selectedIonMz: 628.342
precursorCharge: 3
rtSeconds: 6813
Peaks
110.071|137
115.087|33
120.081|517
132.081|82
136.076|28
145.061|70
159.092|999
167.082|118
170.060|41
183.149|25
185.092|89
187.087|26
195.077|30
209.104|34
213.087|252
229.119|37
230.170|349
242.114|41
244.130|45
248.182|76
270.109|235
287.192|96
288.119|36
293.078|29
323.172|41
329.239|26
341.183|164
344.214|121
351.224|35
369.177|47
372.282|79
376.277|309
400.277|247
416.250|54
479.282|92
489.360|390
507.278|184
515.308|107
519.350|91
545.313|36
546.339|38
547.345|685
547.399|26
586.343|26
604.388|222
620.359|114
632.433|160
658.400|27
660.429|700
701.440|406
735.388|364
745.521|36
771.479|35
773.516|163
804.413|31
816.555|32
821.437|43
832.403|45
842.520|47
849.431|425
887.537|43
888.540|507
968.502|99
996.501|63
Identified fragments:
376.277 → y1
489.360 → y2
604.388 → y3
701.440 → y4
351.224 → y4^2
344.214 → b1
507.278 → b2
620.359 → b3
735.388 → b4
849.431 → b5
996.501 → b6
832.403 → b5-17
479.282 → a2
821.437 → a5
968.502 → a6
185.092 → int. PD-28
213.087 → int. PD
229.119 → int. LD
120.081 → imm(F)
136.076 → imm(Y)
159.092 → imm(W)
230.170 → cleaved tag
Candidate sequences: {"(tmt)-NYLDNFWPDLK(tmt)": "secure, 99%"}
Elemental formula: C84[13C]8H133N17[15N]2O23
Share of listed intensity explained: 53%
Bonds covered: 10 of 10
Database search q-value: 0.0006
Precursor neutral mass: 1882.004 Da
Order taken from the database: none

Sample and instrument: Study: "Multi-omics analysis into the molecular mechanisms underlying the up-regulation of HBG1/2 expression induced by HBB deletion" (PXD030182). The material is from Homo sapiens. The sample: strain: HUDEP2; material: cells; mixed conditions: wild type and HBB knockout. The protease used was trypsin. MS2 spectra: HCD, acquired on LTQ Orbitrap.